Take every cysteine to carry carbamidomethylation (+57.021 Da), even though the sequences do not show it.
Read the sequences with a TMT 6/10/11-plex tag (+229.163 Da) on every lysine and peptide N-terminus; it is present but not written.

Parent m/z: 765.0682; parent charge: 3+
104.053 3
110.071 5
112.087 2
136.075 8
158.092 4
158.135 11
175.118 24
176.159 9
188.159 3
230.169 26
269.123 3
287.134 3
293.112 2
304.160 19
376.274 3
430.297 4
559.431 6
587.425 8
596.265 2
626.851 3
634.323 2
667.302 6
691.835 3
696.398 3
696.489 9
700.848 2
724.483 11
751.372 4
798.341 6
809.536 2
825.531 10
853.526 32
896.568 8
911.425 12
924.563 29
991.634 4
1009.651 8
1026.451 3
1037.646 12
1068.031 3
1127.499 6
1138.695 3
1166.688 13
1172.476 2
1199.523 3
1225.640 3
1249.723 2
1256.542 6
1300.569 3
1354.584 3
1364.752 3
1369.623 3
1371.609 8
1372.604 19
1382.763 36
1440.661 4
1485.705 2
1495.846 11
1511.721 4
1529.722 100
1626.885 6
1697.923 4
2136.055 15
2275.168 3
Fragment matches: 175.118 -> y(1), 304.160 -> y(2), 596.265 -> y(4), 667.302 -> y(5), 798.341 -> y(6), 911.425 -> y(7), 1026.451 -> y(8), 1127.499 -> y(9), 1256.542 -> y(10), 1369.623 -> y(11), 1440.661 -> y(12), 587.425 -> b(1), 724.483 -> b(2), 853.526 -> b(3), 924.563 -> b(4), 1037.646 -> b(5), 1166.688 -> b(6), 1382.763 -> b(8), 1495.846 -> b(9), 1626.885 -> b(10), 1697.923 -> b(11), 158.092 -> y(1)-NH3, 287.134 -> y(2)-NH3, 1249.723 -> b(7)-H2O, 1364.752 -> b(8)-H2O, 559.431 -> a(1), 696.489 -> a(2), 825.531 -> a(3), 896.568 -> a(4), 1009.651 -> a(5), 1138.695 -> a(6), 293.112 -> int(YE), 104.053 -> imm M, 110.071 -> imm H, 112.087 -> imm R-NH3, 136.075 -> imm Y, 230.169 -> cleaved tag
Possible identities:
#1 KHEAIETDIMAYEER: confident, 99%
Chemical formula: C94[13C]8H163N23[15N]2O32S
Matched intensity: 61%
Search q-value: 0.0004
Organism: Nematostella vectensis
Measured neutral mass: 2292.183 Da
Residues whose order the peaks leave open: Y12-E13

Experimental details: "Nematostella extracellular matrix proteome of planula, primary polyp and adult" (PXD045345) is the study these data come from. In terms of species, the sample is from Nematostella vectensis. The sample: material: decellularized mesoglea (extracellular matrix). The protease here was trypsin. Which instrument? Q Exactive.